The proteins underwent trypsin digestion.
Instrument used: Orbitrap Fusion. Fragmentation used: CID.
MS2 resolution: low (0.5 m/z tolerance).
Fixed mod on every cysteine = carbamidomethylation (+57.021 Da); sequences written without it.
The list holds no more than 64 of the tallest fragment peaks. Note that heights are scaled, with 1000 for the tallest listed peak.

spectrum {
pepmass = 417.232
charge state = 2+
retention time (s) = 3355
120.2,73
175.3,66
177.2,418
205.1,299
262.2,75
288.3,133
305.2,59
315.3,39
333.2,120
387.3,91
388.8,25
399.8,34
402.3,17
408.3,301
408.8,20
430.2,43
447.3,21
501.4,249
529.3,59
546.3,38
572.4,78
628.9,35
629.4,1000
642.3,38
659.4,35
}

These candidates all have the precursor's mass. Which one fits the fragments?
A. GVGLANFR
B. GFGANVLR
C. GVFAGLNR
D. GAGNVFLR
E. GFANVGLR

B, peptide GFGANVLR. The counts of b and y ions that match are 3 for A, 14 for B, 4 for C, 5 for D and 8 for E.

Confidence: high
Annotated peaks:
- imm(F), 120.2
- y1, 175.3
- a2, 177.2
- b2, 205.1
- b3, 262.2
- y2, 288.3
- a4, 305.2
- b4, 333.2
- y3, 387.3
- y7 2+, 388.8
- precursor-H2O 2+, 408.3
- b5-NH3, 430.2
- b5, 447.3
- y4, 501.4
- b6-NH3, 529.3
- b6, 546.3
- y5, 572.4
- y6, 629.4
- b7-NH3, 642.3
- b7, 659.4